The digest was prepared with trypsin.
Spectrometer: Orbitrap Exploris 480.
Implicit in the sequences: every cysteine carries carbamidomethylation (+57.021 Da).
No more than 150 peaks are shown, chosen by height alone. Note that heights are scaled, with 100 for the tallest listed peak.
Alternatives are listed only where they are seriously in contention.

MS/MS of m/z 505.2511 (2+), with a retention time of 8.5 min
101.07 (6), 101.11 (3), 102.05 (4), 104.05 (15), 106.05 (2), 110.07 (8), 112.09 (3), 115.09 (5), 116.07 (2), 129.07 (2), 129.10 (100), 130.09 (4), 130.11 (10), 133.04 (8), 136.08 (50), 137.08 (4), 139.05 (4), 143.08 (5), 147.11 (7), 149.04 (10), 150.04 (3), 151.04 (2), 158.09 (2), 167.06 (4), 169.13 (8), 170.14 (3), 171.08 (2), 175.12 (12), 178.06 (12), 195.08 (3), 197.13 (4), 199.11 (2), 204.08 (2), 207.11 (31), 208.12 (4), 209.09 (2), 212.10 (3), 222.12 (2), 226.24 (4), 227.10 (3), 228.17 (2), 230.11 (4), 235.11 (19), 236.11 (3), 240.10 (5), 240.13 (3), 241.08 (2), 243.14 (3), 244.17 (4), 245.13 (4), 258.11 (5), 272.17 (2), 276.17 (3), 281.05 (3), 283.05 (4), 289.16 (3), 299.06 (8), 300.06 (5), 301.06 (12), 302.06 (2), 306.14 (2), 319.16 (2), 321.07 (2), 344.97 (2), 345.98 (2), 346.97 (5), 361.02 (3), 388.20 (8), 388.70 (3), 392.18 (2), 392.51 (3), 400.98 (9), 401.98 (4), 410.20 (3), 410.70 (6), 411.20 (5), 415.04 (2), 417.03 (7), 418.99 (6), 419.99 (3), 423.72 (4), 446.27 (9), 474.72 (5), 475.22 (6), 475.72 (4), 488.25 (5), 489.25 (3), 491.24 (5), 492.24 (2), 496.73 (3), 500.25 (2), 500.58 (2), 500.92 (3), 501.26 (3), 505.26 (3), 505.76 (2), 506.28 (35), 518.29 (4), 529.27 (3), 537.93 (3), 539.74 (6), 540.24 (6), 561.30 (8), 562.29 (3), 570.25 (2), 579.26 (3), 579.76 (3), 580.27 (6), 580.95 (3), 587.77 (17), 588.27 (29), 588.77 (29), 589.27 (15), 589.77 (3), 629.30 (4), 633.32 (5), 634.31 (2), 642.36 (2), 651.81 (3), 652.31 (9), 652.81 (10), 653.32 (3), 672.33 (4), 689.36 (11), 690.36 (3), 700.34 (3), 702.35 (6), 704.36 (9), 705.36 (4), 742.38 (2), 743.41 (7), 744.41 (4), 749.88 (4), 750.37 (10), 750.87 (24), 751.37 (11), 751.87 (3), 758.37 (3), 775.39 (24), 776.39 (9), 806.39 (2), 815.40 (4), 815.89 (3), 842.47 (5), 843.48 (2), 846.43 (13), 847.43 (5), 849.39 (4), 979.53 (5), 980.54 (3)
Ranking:
* YAAADNKEK | 99%
Modified residues: none | Molecular formula: C43H68N12O16 | Calculated mass: 1008.4876 Da | Error: +0.0 ppm | Bond coverage: 6 of 8
Peak identities: 129.10 is y1-H2O, 136.08 is imm(Y), 207.11 is a2, 775.39 is y7, 235.11 is b2, 846.43 is y8, 130.11 is y1-H2O M+1, 704.36 is y6, 776.39 is y7 M+1, 388.20 is y7²⁺, 147.11 is y1, 847.43 is y8 M+1, 633.32 is y5, 258.11 is internal AAD, 518.29 is y4, 137.08 is imm(Y) M+1, 130.09 is y1-NH3, 102.05 is imm(E), 208.12 is a2 M+1, 705.36 is y6 M+1, 423.72 is y8²⁺, 236.11 is b2 M+1, 758.37 is y7-NH3, 388.70 is y7²⁺ M+1, 496.73 is prec-NH3²⁺, 101.11 is imm(K), 306.14 is b3